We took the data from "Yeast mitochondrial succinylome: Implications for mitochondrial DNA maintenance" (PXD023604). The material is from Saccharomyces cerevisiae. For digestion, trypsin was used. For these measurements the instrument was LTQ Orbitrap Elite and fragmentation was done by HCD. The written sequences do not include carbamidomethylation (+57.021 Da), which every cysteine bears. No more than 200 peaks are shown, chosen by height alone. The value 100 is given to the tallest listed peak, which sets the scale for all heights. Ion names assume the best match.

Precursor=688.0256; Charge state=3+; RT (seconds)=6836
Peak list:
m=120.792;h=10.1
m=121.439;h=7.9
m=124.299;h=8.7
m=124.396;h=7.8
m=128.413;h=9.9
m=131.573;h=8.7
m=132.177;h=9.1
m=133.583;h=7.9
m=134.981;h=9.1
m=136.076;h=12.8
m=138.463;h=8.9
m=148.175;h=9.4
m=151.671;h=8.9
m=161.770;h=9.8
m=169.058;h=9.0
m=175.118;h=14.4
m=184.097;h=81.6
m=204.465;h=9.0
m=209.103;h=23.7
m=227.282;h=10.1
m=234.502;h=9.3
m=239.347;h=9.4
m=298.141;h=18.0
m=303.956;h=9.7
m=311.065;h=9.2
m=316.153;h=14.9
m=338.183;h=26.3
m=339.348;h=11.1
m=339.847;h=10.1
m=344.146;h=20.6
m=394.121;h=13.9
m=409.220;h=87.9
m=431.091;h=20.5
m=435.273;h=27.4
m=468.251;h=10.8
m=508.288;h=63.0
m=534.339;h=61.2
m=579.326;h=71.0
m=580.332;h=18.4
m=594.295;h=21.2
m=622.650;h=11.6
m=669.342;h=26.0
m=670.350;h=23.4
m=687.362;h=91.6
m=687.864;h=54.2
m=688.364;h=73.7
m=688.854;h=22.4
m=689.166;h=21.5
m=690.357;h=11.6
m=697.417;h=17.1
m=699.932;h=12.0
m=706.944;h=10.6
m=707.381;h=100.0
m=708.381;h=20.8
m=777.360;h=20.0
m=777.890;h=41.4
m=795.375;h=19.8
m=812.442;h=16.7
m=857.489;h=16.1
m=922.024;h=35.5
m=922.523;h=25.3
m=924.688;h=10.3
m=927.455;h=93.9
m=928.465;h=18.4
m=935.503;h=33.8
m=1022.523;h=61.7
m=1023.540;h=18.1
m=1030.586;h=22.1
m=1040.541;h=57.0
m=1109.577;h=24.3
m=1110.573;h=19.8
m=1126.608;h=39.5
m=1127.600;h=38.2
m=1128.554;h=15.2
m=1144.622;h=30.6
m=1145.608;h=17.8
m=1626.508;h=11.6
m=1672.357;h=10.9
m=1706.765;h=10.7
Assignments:
mz,ion
175.118,y(1) +R
338.183,y(2) +Y
409.220,y(3) +A
508.288,y(4) +V
579.326,y(5) +A
707.381,y(6) +Q
935.503,y(7) +K(succ)
468.251,y(7)²⁺
1022.523,y(8) +S
209.103,b(2) +HA
435.273,b(4) +LI
534.339,b(5) +V
697.417,b(6) +Y
812.442,b(7) +D
927.455,b(8) +D
1040.541,b(9) +L
777.890,b(13)²⁺
690.357,y(6)-NH3
1109.577,b(10)-H2O
669.342,b(11)-H2O²⁺
298.141,internal SK(succ)-H2O
316.153,internal SK(succ)
344.146,internal DDL
136.076,immonium Y
580.332,y(5) M+1
708.381,y(6) M+1
928.465,b(8) M+1
1110.573,b(10)-H2O M+1
Peptide: HALIVYDDLSK(succ)QAVAYR (prob. 99%)
Modifications: succinylation on K11 | Formula: C93H144N24O29 | Calculated mass: 2061.0531 Da | Precursor error: +0.9 ppm | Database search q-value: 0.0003 | Order taken from the database: H1-A2